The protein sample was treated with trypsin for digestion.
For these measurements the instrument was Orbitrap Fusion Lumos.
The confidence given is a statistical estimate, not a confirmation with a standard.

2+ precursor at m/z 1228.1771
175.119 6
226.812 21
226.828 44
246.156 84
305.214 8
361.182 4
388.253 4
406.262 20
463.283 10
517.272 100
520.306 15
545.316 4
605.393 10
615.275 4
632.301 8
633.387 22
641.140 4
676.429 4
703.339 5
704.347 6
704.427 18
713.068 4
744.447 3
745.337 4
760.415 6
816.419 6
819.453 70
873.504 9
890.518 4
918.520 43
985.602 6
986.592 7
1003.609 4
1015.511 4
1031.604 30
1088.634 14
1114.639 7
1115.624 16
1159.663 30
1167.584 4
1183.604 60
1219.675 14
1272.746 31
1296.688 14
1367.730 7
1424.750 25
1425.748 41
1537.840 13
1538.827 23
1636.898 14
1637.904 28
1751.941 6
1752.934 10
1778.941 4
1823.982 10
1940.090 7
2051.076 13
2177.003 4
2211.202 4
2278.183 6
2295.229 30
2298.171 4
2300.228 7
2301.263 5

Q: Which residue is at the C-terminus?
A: It is arginine (R).

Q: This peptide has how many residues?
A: It has 23 residues.

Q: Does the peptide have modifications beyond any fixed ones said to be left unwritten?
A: Yes. On the peptide: a TMTpro tag on the N-terminus.

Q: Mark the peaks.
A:
| m/z | ion |
|---|---|
| 175.119 | y_1 +R |
| 246.156 | y_2 +A |
| 361.182 | y_3 +D |
| 517.272 | y_5 +GV |
| 632.301 | y_6 +D |
| 703.339 | y_7 +A |
| 816.419 | y_8 +I |
| 1015.511 | y_10 +AQ |
| 1183.604 | y_12 +PA |
| 1296.688 | y_13 +L |
| 1367.730 | y_14 +A |
| 1424.750 | y_15 +G |
| 1537.840 | y_16 +I |
| 1636.898 | y_17 +V |
| 1751.941 | y_18 +D |
| 406.262 | b_1 +[TMTpro]-T |
| 463.283 | b_2 +G |
| 520.306 | b_3 +G |
| 633.387 | b_4 +L |
| 704.427 | b_5 +A |
| 819.453 | b_6 +D |
| 918.520 | b_7 +V |
| 1031.604 | b_8 +I |
| 1088.634 | b_9 +G |
| 1159.663 | b_10 +A |
| 1272.746 | b_11 +L |
| 615.275 | y_6-NH3 |
| 760.415 | y_16-H2O 2+ |
| 605.393 | a_4 |
| 676.429 | a_5 |
| 1003.609 | a_8 |
| 305.214 | tag ion |
| 1425.748 | y_15 isotope |
| 1637.904 | y_17 isotope |
| 1752.934 | y_18 isotope |

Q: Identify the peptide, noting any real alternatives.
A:
1. [TMTpro]-TGGLADVIGALPAAQIADGVDAR: near certain, 99%

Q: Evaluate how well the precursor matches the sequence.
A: Expected m/z 1228.1774; deviation -0.3 ppm.

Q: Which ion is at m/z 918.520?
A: m/z 918.520 corresponds to b_7, i.e. the first 7 residues (TGGLADV), charge 1+.

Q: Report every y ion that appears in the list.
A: y1, y2, y3, y5, y6, y7, y8, y10, y12, y13, y14, y15, y16, y17 and y18.